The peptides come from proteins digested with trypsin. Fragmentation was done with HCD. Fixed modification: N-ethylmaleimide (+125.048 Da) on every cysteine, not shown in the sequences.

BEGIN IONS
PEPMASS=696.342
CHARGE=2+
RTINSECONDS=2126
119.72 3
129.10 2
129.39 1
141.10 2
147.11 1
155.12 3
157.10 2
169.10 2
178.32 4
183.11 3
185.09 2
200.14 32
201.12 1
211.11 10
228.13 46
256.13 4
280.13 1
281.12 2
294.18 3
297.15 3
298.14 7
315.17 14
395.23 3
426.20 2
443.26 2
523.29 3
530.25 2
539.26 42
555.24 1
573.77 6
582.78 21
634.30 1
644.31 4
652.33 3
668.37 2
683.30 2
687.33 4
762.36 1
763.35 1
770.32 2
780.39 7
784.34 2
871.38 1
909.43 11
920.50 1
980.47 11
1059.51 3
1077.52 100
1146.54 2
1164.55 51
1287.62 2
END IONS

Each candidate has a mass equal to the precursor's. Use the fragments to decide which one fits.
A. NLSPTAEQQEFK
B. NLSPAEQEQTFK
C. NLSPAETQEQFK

B; NLSPAEQEQTFK.

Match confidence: 99%
Assigned peaks: y1-H2O 129.10, int(PA-CO) 141.10, y1 147.11, int(SP-CO) 157.10, int(PA) 169.10, int(LS-H2O) 183.11, int(SP) 185.09, a2 200.14, int(LS) 201.12, b2-NH3 211.11, b2 228.13, int(SPA) 256.13, y2 294.18, b3-H2O 297.15, b3-NH3 298.14, b3 315.17, y3 395.23, int(PAEQ) 426.20, y4 523.29, y9^2+ 539.26, int(PAEQE) 555.24, y10-H2O^2+ 573.77, y10^2+ 582.78, y5 652.33, int(PAEQEQ) 683.30, precursor-H2O^2+ 687.33, y6 780.39, y7 909.43, y8 980.47, y9-H2O 1059.51, y9 1077.52, y10-H2O 1146.54, y10 1164.55